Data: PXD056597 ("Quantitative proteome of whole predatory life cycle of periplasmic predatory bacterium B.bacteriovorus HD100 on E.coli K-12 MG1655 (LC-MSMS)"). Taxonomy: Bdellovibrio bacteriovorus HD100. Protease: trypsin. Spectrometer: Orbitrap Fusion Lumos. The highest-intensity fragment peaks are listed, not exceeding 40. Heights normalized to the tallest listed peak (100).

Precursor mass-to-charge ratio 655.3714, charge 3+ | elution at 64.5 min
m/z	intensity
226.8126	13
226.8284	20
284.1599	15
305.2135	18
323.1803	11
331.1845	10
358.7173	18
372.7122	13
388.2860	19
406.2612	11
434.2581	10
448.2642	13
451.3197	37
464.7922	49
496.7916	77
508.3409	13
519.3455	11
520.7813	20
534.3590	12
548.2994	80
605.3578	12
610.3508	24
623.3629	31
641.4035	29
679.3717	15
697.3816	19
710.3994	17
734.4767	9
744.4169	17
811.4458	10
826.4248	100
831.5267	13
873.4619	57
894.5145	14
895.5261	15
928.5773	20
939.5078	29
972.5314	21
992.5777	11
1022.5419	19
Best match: [+304.2071]-ENPVEVPPSLM[+15.9949]K[+304.2071] [high, 99%]
Modified residues: a TMTpro tag on the N-terminus, oxidation on M11 and a TMTpro tag on K12
Precursor error: -1.1 ppm
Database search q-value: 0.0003
From protein: Trigger factor (tig, Q6MH01)
Position in protein: 298-309
Protein's organism: Bdellovibrio bacteriovorus
Observed mass: 1963.092 Da
Annotated peaks: {"305.2135": "whole tag", "406.2612": "a1", "434.2581": "b1", "448.2642": "y5++", "451.3197": "y1", "464.7922": "y6-CH4SO++", "496.7916": "y6++", "534.3590": "y2-CH4SO", "548.2994": "b2", "734.4767": "y4-CH4SO", "744.4169": "b4", "831.5267": "y5-CH4SO", "873.4619": "b5", "895.5261": "y5", "928.5773": "y6-CH4SO", "972.5314": "b6", "992.5777": "y6"}